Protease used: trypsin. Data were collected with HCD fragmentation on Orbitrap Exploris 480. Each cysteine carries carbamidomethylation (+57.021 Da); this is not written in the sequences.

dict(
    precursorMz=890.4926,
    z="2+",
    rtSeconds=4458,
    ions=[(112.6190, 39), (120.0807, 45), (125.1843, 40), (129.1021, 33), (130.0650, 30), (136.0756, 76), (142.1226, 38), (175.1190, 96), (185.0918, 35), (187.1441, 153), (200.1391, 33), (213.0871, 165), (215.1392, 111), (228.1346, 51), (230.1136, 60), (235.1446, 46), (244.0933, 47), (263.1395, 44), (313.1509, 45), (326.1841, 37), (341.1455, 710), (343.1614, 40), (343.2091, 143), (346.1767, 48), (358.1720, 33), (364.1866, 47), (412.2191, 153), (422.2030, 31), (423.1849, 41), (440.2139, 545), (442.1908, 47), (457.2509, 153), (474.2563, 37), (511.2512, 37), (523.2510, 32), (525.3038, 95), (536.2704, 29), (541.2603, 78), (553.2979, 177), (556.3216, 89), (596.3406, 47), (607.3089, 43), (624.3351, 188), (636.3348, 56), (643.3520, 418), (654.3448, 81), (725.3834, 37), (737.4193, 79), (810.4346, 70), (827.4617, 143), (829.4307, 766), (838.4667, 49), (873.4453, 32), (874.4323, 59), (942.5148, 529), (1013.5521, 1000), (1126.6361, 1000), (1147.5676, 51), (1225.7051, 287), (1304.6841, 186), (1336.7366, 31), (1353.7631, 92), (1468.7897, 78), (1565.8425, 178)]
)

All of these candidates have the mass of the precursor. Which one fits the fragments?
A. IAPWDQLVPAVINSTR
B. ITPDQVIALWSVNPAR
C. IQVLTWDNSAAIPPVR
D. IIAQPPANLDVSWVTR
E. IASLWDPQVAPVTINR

Choice B (ITPDQVIALWSVNPAR).

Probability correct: 0.99
Annotation:
y1	175.12
y3	343.21
y4	457.25
y5	556.32
y6	643.35
y7	829.43
y8	942.51
y9	1013.55
y10	1126.64
y11	1225.71
y12	1353.76
y13	1468.79
y14	1565.84
b2	215.14
b6	654.34
b8	838.47
y3-NH3	326.18
y12-NH3	1336.74
b6-H2O	636.33
a2	187.14
internal PD-CO	185.09
internal QV-CO	200.14
internal PD	213.09
internal QV	228.13
internal DQ	244.09
internal PDQ	341.15
internal DQV	343.16
internal PDQV	440.21
internal TPDQ	442.19
internal PDQVI	553.30
internal PDQVIA	624.34